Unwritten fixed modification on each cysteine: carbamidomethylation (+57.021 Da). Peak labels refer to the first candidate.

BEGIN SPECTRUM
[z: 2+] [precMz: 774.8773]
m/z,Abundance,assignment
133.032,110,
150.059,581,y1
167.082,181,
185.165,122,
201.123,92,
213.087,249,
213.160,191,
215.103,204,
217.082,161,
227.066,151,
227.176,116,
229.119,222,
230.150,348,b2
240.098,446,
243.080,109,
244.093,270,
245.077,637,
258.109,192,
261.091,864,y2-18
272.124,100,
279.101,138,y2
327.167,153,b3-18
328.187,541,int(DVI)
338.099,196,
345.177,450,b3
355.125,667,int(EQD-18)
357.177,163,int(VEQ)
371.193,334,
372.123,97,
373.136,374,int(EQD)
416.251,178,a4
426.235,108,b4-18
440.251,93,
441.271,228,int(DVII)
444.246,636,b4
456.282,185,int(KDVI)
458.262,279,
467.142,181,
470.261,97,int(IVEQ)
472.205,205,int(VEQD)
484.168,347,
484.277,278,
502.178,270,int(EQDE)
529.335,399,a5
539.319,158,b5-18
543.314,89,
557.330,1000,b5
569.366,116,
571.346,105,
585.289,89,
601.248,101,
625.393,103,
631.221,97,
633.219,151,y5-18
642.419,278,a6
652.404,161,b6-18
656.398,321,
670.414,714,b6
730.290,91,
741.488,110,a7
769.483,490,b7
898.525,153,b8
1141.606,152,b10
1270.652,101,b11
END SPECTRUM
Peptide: TKDVIIVEQDEEM (0.99)
Modified residues: none; Calculated monoisotopic mass: 1547.7389 Da; Precursor mass error: +0.7 ppm; Matched intensity: 61%; Bonds covered: 10 of 12; Source protein: UDP-glucuronosyltransferase (ugt-26, H2KYQ0); Position in protein: 73-85; Order not fixed by the main ion series: T1-K2, Q9-D10

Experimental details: Species of origin: Caenorhabditis elegans. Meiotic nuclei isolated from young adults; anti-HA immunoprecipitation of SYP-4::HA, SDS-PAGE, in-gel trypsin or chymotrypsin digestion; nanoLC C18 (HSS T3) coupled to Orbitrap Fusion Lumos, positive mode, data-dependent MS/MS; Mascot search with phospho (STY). Sample details: strain: syp-4::ha(ie29); gfp::cosa-1(meIs8); genotype: HA-tagged SYP-4, GFP-tagged COSA-1; material: meiotic nuclei from germline; time: young adult (48 hours after L1); medium: peptone-enriched nematode growth medium with E. coli OP50; treatment: bait: anti-HA antibody (SYP-4::HA); extract: anti-HA immunoprecipitation, in-gel digestion. Enzyme: chymotrypsin.